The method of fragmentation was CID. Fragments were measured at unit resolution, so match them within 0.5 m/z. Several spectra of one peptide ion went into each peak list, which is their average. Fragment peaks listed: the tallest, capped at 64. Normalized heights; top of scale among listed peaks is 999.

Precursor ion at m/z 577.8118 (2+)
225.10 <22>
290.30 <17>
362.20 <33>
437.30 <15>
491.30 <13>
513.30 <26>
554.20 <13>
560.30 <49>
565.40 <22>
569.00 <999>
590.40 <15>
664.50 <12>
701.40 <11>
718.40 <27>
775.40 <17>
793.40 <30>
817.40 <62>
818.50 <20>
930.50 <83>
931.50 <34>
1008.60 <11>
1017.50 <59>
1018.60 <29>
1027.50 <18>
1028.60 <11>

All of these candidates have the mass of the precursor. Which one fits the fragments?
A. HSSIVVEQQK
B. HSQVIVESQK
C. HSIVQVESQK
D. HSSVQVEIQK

C. Matches (b and y ions) = 4 for A, 10 for B, 13 for C and 4 for D.

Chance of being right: 99%
Fragment assignments: 362.20 -> y3, 491.30 -> y4, 718.40 -> y6, 817.40 -> y7, 930.50 -> y8, 1017.50 -> y9, 225.10 -> b2, 437.30 -> b4, 565.40 -> b5, 664.50 -> b6, 793.40 -> b7, 1008.60 -> b9, 569.00 -> precursor-H2O++, 818.50 -> y7 isotope, 931.50 -> y8 isotope, 1018.60 -> y9 isotope